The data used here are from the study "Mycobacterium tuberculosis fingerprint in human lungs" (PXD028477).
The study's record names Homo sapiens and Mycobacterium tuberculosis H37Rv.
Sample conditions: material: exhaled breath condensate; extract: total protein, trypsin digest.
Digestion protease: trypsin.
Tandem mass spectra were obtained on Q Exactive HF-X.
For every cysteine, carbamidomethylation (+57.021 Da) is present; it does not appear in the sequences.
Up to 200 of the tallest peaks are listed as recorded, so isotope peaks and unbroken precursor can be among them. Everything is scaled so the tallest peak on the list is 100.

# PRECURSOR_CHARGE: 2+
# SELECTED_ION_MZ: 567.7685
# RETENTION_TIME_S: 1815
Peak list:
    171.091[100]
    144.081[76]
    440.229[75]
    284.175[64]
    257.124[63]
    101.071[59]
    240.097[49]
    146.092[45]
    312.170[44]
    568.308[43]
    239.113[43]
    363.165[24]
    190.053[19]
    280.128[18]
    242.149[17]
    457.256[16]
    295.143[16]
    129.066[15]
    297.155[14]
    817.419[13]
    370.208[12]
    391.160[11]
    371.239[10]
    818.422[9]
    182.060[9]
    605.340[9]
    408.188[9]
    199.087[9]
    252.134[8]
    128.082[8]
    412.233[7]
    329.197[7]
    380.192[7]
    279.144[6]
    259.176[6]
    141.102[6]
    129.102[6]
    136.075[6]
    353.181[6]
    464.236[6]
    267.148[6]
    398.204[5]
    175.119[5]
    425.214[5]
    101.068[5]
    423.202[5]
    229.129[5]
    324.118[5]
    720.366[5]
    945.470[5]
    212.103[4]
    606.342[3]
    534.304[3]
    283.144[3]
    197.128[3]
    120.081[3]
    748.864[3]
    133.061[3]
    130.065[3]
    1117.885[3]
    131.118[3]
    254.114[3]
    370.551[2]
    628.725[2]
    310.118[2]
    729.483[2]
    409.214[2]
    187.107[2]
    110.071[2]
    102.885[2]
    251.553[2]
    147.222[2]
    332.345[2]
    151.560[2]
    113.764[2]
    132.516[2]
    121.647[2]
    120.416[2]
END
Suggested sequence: (+42.01)-M(+15.99)QPDAYPVR, good
Mods: acetylation on the N-terminus and oxidation on M1; Formula: C49H75N13O16S; Theoretical neutral mass: 1133.5175 Da; Mass error: +4.3 ppm; Explained intensity: 14%; Bond coverage: 7 of 8; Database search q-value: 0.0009; Source protein: Possible transmembrane protein (Rv1888c, O07744); Residues: 1-9; Taxon: Mycobacterium tuberculosis; Observed mass: 1133.522 Da; Order not shown by the fragments: P7-V8
Annotation:
m/z 175.119: y(1)
m/z 371.239: y(3)
m/z 534.304: y(4)
m/z 605.340: y(5)
m/z 720.366: y(6)
m/z 817.419: y(7)
m/z 409.214: y(7)^2+
m/z 945.470: y(8)
m/z 190.053: b(1)
m/z 464.236: y(8)-H2O^2+
m/z 254.114: b(2)-CH4SO
m/z 101.071: imm(Q)
m/z 136.075: imm(Y)
m/z 606.342: y(5) isotope
m/z 818.422: y(7) isotope